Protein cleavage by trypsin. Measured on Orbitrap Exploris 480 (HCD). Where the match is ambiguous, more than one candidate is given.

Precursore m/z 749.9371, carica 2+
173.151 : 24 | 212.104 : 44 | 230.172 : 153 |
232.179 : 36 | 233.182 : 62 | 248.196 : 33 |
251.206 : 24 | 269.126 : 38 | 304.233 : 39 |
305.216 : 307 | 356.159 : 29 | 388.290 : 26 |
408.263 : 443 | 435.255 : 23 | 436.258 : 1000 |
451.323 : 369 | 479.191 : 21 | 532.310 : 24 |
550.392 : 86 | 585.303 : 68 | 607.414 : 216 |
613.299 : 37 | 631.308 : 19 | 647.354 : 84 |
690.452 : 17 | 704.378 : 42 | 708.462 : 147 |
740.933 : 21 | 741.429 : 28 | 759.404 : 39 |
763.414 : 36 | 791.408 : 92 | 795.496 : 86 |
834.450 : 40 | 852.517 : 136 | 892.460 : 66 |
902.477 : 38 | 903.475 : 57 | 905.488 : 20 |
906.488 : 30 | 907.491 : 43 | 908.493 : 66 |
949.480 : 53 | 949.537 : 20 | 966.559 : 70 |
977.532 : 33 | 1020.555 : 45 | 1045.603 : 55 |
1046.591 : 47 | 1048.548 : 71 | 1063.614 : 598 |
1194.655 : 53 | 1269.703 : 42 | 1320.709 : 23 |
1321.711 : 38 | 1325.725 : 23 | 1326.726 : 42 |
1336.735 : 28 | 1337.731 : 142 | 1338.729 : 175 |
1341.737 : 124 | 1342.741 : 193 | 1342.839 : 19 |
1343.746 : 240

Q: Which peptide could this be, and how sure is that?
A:
1) [TMTpro]-MPNGSTGVK[TMTpro], probability 99%

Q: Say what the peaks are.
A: 436.26 is b1 | 1063.61 is y8 | 408.26 is a1 | 451.32 is y1 | 305.22 is tag ion | 607.41 is y3 | 708.46 is y4 | 852.52 is y6 | 791.41 is b5 | 550.39 is y2 | 795.50 is y5 | 647.35 is b3 | 1048.55 is b8 | 966.56 is y7 | 892.46 is b6 | 1045.60 is y8-H2O | 949.48 is b7 | 1046.59 is y8-NH3 | 1020.56 is a8 | 212.10 is internal-PN | 704.38 is b4 | 269.13 is internal-PNG | 763.41 is a5 | 356.16 is internal-PNGS | 741.43 is precursor-NH3++ | 532.31 is y8++ | 740.93 is precursor-H2O++ | 949.54 is y7-NH3 | 690.45 is y4-H2O

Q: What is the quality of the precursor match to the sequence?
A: The theoretical m/z is 749.9308, which gives an error of +8.4 ppm.

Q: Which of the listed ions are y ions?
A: y1, y2, y3, y4, y5, y6, y7 and y8.

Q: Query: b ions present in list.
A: b1, b3, b4, b5, b6, b7 and b8.